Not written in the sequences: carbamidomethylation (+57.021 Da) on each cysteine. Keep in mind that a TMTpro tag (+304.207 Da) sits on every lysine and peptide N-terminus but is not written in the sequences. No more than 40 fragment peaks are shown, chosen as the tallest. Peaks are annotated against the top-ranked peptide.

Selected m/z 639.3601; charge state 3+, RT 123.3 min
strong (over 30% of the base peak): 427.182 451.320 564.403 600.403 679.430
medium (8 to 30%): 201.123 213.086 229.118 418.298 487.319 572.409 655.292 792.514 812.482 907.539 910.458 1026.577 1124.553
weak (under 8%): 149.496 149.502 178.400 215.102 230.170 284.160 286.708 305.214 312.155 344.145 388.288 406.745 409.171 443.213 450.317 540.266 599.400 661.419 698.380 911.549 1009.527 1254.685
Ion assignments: int(DL-CO) = 201.123, int(PD) = 213.086, int(DV) = 215.102, int(DL) = 229.118, tag ion = 305.214, int(PDV) = 312.155, int(DLD) = 344.145, b1 = 418.298, int(PDVD) = 427.182, int(DVDL) = 443.213, y1 = 451.320, b2-H3PO4 = 487.319, int(PDVDL) = 540.266, y2 = 564.403, b3-H3PO4 = 600.403, int(PDVDLD) = 655.292, y3-H2O = 661.419, y3 = 679.430, b3 = 698.380, y4 = 792.514, b5-H3PO4 = 812.482, y5 = 907.539, b5 = 910.458, b6-H3PO4 = 911.549, b6 = 1009.527, b7-H3PO4 = 1026.577, b7 = 1124.553, b9-H3PO4 = 1254.685
Likeliest peptide: IS(+79.97)IPDVDLDLK
Confidence: 99%
Molecular formula: C71[13C]14H145N14[15N]4O28P; Calculated mass: 1915.0564 Da; Precursor mass error: +1.1 ppm; Backbone bonds with an ion: 8 of 10; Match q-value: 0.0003; From protein: Neuroblast differentiation-associated protein AHNAK (AHNAK, Q09666); Neutral mass: 1915.058 Da; Order not fixed by the main ion series: S2-I3, P4-D5

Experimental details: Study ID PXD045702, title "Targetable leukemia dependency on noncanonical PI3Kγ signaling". The sample material stems from Homo sapiens. Sample details: extract: phosphopeptide enrichment (Fe-NTA). The peptides result from digestion with trypsin. Acquisition details: instrument Orbitrap Fusion Lumos, fragmentation HCD.